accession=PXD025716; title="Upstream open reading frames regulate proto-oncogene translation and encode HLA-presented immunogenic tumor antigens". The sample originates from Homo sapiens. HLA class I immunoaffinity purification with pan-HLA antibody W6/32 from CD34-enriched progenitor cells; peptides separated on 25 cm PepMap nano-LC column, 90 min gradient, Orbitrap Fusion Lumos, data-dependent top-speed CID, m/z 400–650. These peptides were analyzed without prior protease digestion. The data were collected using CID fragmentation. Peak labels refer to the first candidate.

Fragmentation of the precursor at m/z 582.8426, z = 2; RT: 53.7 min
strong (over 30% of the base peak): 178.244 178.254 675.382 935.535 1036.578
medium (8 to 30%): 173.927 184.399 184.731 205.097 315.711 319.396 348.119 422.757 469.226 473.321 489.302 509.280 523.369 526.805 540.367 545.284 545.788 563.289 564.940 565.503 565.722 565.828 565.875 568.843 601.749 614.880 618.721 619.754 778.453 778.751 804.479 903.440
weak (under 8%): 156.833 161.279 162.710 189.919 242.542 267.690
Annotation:
ion	m/z
y5	675.382
y8	1036.578
y7	935.535
b6	804.479
y4	489.302
Candidate peptides: {"KTFLWKTQL": 0.99}
Modifications: none
Formula: C57H89N13O13
Theoretical neutral mass: 1163.6703 Da
Precursor mass error: +0.3 ppm
Backbone bonds with an ion: 5 of 8
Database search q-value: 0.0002
From protein: Zinc finger protein 90 homolog (ZFP90, Q8TF47)
Precursor neutral mass: 1163.671 Da